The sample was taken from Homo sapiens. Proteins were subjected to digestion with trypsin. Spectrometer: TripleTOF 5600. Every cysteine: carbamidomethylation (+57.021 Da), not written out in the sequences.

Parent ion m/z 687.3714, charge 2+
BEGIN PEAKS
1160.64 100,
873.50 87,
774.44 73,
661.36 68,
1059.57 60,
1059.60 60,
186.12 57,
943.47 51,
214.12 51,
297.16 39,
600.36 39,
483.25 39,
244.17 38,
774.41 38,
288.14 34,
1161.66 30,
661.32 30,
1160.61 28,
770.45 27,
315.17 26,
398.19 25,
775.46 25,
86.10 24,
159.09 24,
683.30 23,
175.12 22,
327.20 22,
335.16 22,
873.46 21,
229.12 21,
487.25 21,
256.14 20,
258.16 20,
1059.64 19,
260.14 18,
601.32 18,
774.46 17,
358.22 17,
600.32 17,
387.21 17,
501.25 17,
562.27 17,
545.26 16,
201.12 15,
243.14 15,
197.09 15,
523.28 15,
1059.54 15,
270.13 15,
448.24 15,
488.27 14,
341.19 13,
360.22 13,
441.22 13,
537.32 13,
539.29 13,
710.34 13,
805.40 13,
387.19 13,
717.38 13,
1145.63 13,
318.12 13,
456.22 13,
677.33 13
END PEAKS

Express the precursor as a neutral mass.
1372.728 Da, the result of (m/z minus 1.00728) times 2.

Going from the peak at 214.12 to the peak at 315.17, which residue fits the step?
Subtraction gives 101.05, which matches the residue mass of threonine (T) (101.05).

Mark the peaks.
86.10 immonium L/I
159.09 immonium W
175.12 y1
186.12 a2
214.12 b2
297.16 b3-H2O
315.17 b3
318.12 y2-NH3
327.20 int(IVN)
335.16 y2
448.24 y3
483.25 b4-H2O
501.25 b4
545.26 y4-NH3
562.27 y4
600.32 b5
661.36 y5
774.44 y6
873.50 y7
1059.57 y8
1160.64 y9

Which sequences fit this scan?
NVTWVIVNLCR (prob. 99%)

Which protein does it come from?
Importin subunit alpha-4 (KPNA3, O00505), residues 219 to 229.